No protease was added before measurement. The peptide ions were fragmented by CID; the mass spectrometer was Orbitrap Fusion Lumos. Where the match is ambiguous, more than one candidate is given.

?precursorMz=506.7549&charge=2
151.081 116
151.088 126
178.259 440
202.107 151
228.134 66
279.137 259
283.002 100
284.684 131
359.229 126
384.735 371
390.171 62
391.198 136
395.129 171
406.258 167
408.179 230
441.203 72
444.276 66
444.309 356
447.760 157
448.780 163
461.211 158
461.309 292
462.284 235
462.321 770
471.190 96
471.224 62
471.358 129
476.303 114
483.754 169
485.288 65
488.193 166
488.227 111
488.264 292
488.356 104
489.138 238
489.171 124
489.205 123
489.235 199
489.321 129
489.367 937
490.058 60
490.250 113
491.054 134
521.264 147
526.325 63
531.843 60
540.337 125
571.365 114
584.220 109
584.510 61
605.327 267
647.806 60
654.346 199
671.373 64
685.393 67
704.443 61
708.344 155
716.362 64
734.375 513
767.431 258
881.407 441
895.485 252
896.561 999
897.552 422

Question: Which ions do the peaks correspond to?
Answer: 228.13 (b2+), 279.14 (y2+), 390.17 (y3-H2O+), 391.20 (b3+), 408.18 (y3+), 521.26 (y4+), 605.33 (b5+), 716.36 (b6-H2O+), 734.38 (b6+), 881.41 (b7+)

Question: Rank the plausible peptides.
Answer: VQYTLEM(ox)I
Assignment confidence: near certain
Next best: none

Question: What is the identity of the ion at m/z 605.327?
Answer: That peak, m/z 605.327, is b5+: the first 5 residues (VQYTL), charge 1+.

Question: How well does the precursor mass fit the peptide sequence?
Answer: The calculated m/z equals 506.7546; accordingly, the error equals +0.6 ppm.